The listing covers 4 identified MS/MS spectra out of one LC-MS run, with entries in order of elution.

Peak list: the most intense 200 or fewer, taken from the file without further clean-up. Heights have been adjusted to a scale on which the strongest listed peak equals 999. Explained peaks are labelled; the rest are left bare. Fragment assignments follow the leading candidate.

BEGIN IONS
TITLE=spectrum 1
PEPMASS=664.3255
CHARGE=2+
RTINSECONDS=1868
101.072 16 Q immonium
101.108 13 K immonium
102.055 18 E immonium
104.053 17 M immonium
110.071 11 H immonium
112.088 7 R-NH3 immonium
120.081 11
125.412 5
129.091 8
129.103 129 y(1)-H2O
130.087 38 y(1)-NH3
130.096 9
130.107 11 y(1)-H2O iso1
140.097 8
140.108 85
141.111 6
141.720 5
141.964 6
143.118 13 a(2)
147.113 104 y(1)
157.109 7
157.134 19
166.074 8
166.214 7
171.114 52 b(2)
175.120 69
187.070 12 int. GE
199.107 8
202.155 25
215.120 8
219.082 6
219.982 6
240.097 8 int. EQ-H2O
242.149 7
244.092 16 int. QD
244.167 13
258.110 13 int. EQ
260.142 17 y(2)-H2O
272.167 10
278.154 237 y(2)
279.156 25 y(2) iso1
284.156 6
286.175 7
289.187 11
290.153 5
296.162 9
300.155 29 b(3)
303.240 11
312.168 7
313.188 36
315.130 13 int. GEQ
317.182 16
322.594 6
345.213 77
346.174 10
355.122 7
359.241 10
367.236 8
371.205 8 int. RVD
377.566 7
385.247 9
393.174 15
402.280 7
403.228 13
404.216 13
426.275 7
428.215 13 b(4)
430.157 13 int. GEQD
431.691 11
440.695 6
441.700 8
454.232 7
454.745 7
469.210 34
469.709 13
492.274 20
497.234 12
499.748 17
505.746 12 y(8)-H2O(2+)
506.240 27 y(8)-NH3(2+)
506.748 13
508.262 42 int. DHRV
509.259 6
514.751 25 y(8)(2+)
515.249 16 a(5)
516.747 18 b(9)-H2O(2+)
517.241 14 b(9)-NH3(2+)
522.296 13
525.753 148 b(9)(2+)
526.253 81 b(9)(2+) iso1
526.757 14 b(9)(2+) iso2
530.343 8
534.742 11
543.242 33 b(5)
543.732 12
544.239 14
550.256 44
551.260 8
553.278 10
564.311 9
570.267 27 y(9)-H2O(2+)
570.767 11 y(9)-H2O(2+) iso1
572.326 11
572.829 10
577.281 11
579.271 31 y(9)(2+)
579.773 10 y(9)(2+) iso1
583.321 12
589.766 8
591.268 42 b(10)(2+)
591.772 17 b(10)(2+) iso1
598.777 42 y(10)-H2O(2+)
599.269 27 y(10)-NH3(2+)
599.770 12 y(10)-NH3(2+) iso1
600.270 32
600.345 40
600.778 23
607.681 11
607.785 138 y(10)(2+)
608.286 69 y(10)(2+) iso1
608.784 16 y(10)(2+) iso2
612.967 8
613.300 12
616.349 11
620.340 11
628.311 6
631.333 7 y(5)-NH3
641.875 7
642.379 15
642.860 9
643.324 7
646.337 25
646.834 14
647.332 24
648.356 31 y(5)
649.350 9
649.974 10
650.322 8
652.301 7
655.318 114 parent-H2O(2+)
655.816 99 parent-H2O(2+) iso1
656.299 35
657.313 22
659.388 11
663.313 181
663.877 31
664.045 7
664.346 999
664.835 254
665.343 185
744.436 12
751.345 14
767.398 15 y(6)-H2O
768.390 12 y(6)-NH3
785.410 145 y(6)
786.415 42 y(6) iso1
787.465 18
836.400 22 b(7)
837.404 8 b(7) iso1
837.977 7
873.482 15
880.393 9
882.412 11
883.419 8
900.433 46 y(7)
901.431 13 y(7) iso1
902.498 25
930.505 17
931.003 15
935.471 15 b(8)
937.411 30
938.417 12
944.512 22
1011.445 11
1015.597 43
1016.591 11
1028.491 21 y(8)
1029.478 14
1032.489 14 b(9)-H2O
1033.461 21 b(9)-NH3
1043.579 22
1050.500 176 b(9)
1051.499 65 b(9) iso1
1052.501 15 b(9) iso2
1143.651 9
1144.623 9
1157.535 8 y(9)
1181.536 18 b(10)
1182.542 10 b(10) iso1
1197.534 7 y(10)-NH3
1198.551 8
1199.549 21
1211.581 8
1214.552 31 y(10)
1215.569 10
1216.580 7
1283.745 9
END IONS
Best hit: IGEQDHRVDMK (prob. 99%)
PTMs: none; Bonds covered: 10 of 10; Observed mass: 1326.636 Da

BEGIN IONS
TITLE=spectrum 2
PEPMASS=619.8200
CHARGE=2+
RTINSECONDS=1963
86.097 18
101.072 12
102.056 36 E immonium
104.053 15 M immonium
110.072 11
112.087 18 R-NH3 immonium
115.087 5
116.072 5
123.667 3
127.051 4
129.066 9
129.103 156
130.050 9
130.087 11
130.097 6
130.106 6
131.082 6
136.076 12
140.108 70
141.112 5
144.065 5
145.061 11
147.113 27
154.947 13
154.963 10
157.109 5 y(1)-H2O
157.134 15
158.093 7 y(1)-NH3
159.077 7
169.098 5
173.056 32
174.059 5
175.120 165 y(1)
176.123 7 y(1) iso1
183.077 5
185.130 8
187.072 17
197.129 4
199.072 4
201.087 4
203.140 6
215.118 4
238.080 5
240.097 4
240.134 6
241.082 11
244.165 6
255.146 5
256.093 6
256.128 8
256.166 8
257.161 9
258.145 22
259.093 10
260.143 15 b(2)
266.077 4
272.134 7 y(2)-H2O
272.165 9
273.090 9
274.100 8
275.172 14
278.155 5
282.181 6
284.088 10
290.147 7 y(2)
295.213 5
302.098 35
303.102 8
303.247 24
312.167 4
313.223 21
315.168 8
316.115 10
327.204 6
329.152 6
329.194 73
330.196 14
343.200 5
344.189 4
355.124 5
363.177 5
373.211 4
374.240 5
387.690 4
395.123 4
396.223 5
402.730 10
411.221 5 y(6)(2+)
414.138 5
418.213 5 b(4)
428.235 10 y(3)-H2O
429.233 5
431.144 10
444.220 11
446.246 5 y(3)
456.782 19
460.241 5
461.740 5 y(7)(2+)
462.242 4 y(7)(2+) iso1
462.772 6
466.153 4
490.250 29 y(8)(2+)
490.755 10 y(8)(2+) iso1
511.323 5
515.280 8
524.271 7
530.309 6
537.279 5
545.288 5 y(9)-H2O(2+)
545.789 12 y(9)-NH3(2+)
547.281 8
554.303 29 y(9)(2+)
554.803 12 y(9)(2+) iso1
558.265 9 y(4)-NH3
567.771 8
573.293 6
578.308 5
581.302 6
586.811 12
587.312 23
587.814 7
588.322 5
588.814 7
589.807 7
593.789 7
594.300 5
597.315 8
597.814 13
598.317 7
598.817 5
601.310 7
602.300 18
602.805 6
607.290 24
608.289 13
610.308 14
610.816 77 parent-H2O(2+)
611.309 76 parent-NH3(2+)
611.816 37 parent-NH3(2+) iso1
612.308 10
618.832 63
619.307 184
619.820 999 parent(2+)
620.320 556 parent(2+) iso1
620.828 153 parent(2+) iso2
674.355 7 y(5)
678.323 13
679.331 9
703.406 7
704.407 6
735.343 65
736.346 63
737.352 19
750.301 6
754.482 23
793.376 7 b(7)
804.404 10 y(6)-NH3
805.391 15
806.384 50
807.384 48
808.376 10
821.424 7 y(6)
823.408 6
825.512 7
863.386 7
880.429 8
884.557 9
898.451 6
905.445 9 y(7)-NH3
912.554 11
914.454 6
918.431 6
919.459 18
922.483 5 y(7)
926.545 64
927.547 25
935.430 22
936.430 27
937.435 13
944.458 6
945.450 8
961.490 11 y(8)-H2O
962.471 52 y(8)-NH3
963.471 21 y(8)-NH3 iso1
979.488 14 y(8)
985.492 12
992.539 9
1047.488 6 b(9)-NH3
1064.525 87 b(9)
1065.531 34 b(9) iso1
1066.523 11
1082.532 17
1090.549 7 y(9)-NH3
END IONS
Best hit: MKGTFVERDR (prob. 99%)
PTMs: none; Bonds covered: 8 of 9; Observed mass: 1237.625 Da
Probably co-isolated: DGEEAGAYDGPR (2+), giving b(2) 173.056, b(3) 302.098, y(3) 329.194, b(4) 431.144, y(4) 444.220, y(6) 678.323, y(7) 735.343, y(8) 806.384

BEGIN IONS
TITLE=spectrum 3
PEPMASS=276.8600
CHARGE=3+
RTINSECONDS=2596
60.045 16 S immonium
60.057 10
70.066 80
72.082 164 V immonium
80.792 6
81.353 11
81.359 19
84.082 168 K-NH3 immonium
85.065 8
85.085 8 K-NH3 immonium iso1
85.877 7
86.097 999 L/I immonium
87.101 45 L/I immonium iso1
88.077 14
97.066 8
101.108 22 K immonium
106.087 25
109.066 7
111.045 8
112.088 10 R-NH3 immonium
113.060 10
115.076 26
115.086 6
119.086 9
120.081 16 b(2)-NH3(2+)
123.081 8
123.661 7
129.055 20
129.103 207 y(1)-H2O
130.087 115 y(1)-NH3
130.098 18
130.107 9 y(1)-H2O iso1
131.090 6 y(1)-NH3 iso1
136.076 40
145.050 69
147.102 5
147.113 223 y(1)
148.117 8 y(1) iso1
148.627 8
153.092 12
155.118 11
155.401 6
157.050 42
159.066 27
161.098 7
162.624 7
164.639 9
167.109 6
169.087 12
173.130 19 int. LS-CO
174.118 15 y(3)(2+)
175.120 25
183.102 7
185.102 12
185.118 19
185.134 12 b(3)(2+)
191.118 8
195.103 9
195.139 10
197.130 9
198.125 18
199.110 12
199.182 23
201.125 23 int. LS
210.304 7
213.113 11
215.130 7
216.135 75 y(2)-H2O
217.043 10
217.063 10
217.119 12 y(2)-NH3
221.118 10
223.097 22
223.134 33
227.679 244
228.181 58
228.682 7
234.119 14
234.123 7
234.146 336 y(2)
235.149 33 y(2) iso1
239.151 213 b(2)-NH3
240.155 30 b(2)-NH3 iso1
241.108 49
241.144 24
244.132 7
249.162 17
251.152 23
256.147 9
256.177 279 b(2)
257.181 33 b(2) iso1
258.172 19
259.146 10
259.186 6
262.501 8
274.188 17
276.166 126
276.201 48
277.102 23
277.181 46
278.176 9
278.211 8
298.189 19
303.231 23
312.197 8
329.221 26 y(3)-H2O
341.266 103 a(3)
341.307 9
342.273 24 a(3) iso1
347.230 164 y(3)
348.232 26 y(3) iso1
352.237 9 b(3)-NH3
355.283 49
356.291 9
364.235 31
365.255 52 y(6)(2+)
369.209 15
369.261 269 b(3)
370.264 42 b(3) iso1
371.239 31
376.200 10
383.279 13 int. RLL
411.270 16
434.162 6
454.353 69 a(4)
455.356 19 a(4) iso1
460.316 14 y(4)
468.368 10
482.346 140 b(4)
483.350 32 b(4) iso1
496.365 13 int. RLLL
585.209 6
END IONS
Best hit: VRLLLSK (prob. 98%)
PTMs: none; Bonds covered: 6 of 6; Observed mass: 827.558 Da

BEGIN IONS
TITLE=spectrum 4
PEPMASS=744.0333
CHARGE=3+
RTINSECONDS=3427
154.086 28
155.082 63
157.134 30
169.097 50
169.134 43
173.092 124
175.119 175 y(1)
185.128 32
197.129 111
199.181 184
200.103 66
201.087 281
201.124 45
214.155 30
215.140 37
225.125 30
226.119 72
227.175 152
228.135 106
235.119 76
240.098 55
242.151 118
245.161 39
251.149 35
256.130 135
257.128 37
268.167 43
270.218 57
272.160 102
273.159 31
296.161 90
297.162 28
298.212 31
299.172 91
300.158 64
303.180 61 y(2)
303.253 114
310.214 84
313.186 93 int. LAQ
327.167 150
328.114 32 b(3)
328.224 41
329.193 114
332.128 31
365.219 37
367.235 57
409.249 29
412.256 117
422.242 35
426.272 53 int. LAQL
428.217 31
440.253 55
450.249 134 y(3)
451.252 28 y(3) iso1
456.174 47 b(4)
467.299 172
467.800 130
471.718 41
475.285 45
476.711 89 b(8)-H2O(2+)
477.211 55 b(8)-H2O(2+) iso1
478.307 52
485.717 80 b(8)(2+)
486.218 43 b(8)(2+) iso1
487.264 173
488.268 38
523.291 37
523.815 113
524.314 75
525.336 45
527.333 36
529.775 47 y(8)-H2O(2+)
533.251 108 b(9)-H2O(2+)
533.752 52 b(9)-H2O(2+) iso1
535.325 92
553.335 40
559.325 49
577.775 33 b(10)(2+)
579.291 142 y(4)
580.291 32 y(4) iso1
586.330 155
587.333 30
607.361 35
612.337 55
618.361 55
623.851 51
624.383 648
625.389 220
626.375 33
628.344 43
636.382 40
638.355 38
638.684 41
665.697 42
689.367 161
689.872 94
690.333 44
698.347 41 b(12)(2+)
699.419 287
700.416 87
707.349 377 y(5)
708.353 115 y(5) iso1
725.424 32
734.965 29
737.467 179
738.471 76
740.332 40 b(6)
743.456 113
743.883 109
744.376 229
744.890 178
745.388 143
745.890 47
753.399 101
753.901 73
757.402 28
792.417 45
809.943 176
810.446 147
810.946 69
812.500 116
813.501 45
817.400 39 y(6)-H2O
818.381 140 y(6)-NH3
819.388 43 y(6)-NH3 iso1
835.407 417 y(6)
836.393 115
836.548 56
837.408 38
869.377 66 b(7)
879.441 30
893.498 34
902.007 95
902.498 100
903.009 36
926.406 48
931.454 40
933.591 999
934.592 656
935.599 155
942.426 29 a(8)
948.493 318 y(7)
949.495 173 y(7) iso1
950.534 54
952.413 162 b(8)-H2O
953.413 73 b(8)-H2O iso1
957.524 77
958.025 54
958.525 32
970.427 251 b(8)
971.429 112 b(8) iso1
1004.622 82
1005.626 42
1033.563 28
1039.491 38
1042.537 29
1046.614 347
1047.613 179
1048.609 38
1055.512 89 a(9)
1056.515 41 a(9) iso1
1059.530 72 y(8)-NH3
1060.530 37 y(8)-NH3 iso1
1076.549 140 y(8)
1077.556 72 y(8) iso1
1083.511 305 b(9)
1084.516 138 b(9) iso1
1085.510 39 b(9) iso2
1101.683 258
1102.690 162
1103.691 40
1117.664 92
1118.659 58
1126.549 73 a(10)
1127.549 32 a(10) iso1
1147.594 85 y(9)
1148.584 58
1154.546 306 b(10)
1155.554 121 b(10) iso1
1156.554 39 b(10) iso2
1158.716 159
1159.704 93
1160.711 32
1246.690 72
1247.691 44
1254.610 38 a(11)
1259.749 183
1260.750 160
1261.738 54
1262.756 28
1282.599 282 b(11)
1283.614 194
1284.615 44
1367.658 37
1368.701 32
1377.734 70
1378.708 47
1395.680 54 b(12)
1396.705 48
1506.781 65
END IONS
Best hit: (pyro)-QSEQQRETLAQLQQEFQR (prob. 99%)
PTMs: cyclisation to pyroglutamate on the N-terminus; Bonds covered: 14 of 17; Observed mass: 2229.078 Da
Probably co-isolated: IITGPAPVLPPAALR (2+), giving b(2) 227.175, b(3) 328.224, y(5) 527.333, b(6) 553.335, y(6) 624.383, y(7) 737.467, y(9) 933.591, y(11) 1101.683, y(13) 1259.749

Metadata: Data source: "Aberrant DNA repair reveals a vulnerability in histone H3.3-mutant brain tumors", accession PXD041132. Species: Homo sapiens. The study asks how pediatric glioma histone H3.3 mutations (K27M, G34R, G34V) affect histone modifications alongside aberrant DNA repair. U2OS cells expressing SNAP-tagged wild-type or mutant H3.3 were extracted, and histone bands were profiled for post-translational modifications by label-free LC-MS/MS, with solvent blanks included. Experimental condition: strain: U2OS; material: cells (histone gel bands from total extract). The peptides result from digestion with trypsin. MS2 spectra: HCD, acquired on Q Exactive HF.